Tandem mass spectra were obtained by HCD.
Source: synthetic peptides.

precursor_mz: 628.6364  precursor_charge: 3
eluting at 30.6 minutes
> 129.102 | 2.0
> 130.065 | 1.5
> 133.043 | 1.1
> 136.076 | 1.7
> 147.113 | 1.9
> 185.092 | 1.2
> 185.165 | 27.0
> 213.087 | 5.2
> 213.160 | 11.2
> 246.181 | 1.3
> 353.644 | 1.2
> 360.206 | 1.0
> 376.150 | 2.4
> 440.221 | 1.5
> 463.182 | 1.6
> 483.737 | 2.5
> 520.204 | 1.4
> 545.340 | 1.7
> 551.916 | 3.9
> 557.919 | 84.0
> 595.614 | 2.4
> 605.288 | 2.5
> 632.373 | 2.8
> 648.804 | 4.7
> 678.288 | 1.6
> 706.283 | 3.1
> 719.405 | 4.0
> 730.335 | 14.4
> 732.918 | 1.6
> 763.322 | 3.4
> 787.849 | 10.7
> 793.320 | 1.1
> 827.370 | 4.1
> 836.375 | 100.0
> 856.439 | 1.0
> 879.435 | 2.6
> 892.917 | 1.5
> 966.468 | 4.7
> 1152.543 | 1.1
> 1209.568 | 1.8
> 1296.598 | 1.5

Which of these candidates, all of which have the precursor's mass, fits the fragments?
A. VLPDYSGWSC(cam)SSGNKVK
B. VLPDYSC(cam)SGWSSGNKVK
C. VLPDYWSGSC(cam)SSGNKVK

Choice A (VLPDYSGWSC(cam)SSGNKVK).

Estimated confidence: 99%
Ion assignments: 836.375 y15 2+, 557.919 y15 3+, 185.165 a2, 730.335 y13 2+, 213.160 b2, 787.849 y14 2+, 213.087 int(PD), 966.468 y9, 648.804 y12 2+, 827.370 y15-H2O 2+, 719.405 y7, 706.283 int(PDYSGW), 632.373 y6, 879.435 y8, 605.288 y11 2+, 483.737 y9 2+, 376.150 int(PDY), 595.614 y16 3+, 129.102 y1-H2O, 147.113 y1, 1209.568 y11, 545.340 y5, 136.076 imm. Y, 463.182 int(PDYS), 1296.598 y12, 440.221 y8 2+, 892.917 y16 2+, 520.204 int(PDYSG), 246.181 y2, 185.092 int(PD-CO), 1152.543 y10, 133.043 imm. C(cam), 360.206 y7 2+